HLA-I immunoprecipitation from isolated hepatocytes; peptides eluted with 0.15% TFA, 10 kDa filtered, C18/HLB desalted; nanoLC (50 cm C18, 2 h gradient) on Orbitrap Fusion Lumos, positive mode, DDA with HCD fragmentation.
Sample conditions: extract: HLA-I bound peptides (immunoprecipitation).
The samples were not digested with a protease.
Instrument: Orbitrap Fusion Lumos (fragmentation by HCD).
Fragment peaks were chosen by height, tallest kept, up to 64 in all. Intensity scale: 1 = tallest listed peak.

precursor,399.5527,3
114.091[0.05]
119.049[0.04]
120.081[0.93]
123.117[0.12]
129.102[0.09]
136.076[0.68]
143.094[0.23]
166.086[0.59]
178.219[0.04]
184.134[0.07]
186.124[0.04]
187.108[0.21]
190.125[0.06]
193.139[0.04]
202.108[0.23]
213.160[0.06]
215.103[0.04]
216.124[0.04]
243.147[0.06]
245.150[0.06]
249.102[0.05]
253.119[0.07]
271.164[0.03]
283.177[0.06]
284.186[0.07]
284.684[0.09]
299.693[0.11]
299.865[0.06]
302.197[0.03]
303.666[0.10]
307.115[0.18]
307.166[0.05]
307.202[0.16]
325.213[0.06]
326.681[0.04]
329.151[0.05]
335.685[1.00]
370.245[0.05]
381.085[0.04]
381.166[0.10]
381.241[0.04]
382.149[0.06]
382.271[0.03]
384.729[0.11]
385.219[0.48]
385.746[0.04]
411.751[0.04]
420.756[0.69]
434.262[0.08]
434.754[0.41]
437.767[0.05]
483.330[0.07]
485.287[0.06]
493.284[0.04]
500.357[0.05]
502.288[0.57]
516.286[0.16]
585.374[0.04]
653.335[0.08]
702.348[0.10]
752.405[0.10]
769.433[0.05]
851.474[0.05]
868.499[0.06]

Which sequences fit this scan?
1. ERIRDVVYF 0.98

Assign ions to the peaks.
m/z 120.081: Imm-F
m/z 136.076: Imm-Y
m/z 166.086: y1
m/z 187.108: DV-CO internal
m/z 215.103: DV internal
m/z 326.681: b5-H2O^2
m/z 329.151: y2
m/z 335.685: b5^2
m/z 385.219: b6^2
m/z 434.754: b7^2
m/z 516.286: b8^2
m/z 653.335: b5-NH3
m/z 752.405: b6-NH3
m/z 769.433: b6
m/z 851.474: b7-NH3
m/z 868.499: b7

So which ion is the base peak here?
The peak at m/z 335.685 comes from b5^2, that is, the first 5 residues (ERIRD), charge 2+.